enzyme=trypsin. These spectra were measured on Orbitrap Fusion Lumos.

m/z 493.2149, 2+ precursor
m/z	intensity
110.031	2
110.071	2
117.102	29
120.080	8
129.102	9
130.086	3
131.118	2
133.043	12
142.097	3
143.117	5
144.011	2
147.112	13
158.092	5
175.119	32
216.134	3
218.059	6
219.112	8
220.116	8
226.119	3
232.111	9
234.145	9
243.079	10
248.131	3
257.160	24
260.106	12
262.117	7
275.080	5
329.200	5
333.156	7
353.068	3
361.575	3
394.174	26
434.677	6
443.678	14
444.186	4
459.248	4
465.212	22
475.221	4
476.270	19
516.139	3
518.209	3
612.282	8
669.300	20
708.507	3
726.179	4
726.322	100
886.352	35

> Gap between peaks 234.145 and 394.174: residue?
Peak-to-peak difference 160.029; matches cysteine (C) with carbamidomethylation, residue mass 160.031.

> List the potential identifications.
VC(cam)GGFAC(cam)SK
ID confidence: 99%

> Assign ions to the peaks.
147.112 y1, 234.145 y2, 394.174 y3, 465.212 y4, 612.282 y5, 669.300 y6, 726.322 y7, 886.352 y8, 443.678 y8(2+), 260.106 b2, 129.102 y1-H2O, 130.086 y1-NH3, 216.134 y2-H2O, 434.677 y8-H2O(2+), 232.111 a2, 218.059 int C(cam)G, 219.112 int FA, 262.117 int GGF, 275.080 int C(cam)GG, 333.156 int GGFA, 120.080 Imm-F, 133.043 Imm-C(cam)

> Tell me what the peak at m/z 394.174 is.
You are looking at y3 at m/z 394.174, which corresponds to the last 3 residues (CSK), charge 1+.

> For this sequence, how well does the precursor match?
That is an error of -0.5 ppm, since the calculated m/z is 493.2151.

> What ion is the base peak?
Peak m/z 726.322 -> y7: the last 7 residues (GGFACSK), charge 1+.